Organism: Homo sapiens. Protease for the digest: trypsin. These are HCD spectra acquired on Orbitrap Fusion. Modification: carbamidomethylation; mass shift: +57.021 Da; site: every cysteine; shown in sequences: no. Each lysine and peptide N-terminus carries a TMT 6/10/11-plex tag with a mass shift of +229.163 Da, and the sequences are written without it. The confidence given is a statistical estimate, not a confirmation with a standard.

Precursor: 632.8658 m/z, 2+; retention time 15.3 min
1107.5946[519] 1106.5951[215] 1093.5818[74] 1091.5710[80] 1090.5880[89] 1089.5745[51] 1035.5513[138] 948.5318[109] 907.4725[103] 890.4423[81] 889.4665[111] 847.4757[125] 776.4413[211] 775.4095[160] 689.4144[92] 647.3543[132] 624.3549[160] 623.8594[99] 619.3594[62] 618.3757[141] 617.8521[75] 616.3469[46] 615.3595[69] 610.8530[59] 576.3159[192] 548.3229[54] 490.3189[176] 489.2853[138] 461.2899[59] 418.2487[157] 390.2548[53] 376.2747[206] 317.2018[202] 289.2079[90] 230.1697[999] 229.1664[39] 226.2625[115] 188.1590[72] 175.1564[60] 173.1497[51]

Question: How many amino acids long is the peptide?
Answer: The peptide has 8 residues.

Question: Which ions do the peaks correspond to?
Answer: y1+ +K = 376.2747; y2+ +N = 490.3189; y3+ +Q = 618.3757; y4+ +A = 689.4144; y5+ +S = 776.4413; y6+ +A = 847.4757; y7+ +T = 948.5318; b1+ +S = 317.2018; b2+ +T = 418.2487; b3+ +A = 489.2853; b4+ +S = 576.3159; b5+ +A = 647.3543; b6+ +Q = 775.4095; b7+ +N = 889.4665; a1+ = 289.2079; a2+ = 390.2548; a3+ = 461.2899; a4+ = 548.3229; a5+ = 619.3594; precursor-H2O++ = 623.8594; precursor-NH3++ = 624.3549; cleaved tag = 230.1697

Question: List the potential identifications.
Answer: STASAQNK (99%)